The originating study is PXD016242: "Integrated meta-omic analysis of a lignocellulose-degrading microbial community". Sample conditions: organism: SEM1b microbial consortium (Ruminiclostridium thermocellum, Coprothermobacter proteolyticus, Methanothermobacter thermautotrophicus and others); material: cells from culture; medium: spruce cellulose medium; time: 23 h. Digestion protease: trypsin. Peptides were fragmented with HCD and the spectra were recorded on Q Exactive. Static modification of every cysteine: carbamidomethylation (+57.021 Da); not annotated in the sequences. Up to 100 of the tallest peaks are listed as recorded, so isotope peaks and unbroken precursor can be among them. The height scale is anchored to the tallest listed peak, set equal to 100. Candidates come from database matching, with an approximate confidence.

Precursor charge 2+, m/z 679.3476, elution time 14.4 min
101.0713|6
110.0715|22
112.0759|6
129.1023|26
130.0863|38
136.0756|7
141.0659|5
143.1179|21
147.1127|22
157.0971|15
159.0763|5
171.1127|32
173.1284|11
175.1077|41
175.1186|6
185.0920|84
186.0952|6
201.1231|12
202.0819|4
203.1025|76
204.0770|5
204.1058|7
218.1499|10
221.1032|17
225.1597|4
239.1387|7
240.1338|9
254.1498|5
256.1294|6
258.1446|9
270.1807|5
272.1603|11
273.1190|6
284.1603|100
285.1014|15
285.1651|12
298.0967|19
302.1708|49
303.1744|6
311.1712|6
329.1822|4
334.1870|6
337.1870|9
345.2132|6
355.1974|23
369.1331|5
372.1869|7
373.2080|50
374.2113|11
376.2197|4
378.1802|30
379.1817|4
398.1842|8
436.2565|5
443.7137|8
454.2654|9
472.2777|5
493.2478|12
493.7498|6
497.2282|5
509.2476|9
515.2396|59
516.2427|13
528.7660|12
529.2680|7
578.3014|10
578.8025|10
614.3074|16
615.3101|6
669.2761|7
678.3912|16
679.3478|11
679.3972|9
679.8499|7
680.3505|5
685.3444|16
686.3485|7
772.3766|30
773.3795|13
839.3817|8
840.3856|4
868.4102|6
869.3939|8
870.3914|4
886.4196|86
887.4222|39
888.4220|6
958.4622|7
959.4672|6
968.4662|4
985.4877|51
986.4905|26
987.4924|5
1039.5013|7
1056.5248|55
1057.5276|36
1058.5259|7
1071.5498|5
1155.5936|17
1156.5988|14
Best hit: TTVAVNSAVHCAK (confident, 99%)
Modified residues: only the fixed ones; Theoretical neutral mass: 1356.6820 Da; Precursor mass error: -1.0 ppm; Bond coverage: 11 of 12; Measured neutral mass: 1356.681 Da
Fragment annotation:
- H immonium, 110.0715
- y1-H2O, 129.1023
- y1-NH3, 130.0863
- SA-H2O internal, 141.0659
- VA-CO internal, 143.1179
- y1, 147.1127
- SA internal, 159.0763
- VA internal, 171.1127
- a2, 175.1077
- b2-H2O, 185.0920
- b2-H2O isotope, 186.0952
- y2-NH3, 201.1231
- NS internal, 202.0819
- b2, 203.1025
- b2 isotope, 204.1058
- y2, 218.1499
- SAV-H2O internal, 240.1338
- TVA-H2O internal, 254.1498
- SAV internal, 258.1446
- VAV internal, 270.1807
- TVA internal, 272.1603
- NSA internal, 273.1190
- b3-H2O, 284.1603
- b3-H2O isotope, 285.1651
- HC internal, 298.0967
- b3, 302.1708
- b3 isotope, 303.1744
- a4, 345.2132
- b4-H2O, 355.1974
- HCA internal, 369.1331
- AVNS internal, 372.1869
- b4, 373.2080
- b4 isotope, 374.2113
- y3, 378.1802
- y3 isotope, 379.1817
- y8++, 443.7137
- b5-H2O, 454.2654
- b5, 472.2777
- y9++, 493.2478
- y9++ isotope, 493.7498
- y4-H2O, 497.2282
- y4, 515.2396
- y4 isotope, 516.2427
- y10++, 528.7660
- y10++ isotope, 529.2680
- y11++, 578.3014
- y11++ isotope, 578.8025
- y5, 614.3074
- y5 isotope, 615.3101
- prec++, 679.3478
- prec++ isotope, 679.8499
- prec++ 2nd isotope, 680.3505
- y6, 685.3444
- y6 isotope, 686.3485
- y7, 772.3766
- y7 isotope, 773.3795
- y8-H2O, 868.4102
- y8-NH3, 869.3939
- y8-NH3 isotope, 870.3914
- y8, 886.4196
- y8 isotope, 887.4222
- y8 2nd isotope, 888.4220
- y9-NH3, 968.4662
- y9, 985.4877
- y9 isotope, 986.4905
- y9 2nd isotope, 987.4924
- y10-NH3, 1039.5013
- y10, 1056.5248
- y10 isotope, 1057.5276
- y10 2nd isotope, 1058.5259
- y11, 1155.5936
- y11 isotope, 1156.5988
Likely also present: M[Oxidation]HIYQQYTQK, charge 2, m/z 678.32; its peaks: b2 285.1014, y3 376.2197, b3 398.1842, y7 958.4622, y8 1071.5498